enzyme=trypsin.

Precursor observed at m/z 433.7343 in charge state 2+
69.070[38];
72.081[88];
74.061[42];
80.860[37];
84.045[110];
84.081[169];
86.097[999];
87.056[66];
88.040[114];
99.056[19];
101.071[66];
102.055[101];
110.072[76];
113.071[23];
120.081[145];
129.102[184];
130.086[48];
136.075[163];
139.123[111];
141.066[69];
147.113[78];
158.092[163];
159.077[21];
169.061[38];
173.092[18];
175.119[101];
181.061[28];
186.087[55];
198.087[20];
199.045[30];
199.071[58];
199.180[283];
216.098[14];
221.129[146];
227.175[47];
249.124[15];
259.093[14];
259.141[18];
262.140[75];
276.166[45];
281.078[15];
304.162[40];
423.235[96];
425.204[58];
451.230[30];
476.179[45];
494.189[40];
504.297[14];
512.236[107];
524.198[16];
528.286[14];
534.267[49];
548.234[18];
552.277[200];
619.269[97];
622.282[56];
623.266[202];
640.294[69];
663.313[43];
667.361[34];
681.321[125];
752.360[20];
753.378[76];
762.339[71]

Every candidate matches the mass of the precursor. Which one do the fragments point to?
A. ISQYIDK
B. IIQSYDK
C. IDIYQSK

B fits best. Counting the matched b and y ions gives 3 for A, 7 for B and 2 for C.

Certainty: 99%
Peak annotations: imm(Q-NH3) = 84.045 | imm(K-NH3) = 84.081 | imm(L/I) = 86.097 | imm(D) = 88.040 | imm(Q) = 101.071 | y1-H2O+ = 129.102 | y1-NH3+ = 130.086 | imm(Y) = 136.075 | y1+ = 147.113 | internal-QS-H2O = 198.087 | a2+ = 199.180 | internal-QS = 216.098 | b2+ = 227.175 | y2+ = 262.140 | y3+ = 425.204 | internal-QSYD = 494.189 | y4+ = 512.236 | y5-H2O+ = 622.282 | y5-NH3+ = 623.266 | y5+ = 640.294 | y6+ = 753.378
Probable co-eluting peptide: NAEEFTR, 2+, precursor 433.70. Ions: y1+ = 175.119 | b2+ = 186.087 | y2+ = 276.166 | y3+ = 423.235 | y4+ = 552.277 | y5+ = 681.321 | y6+ = 752.360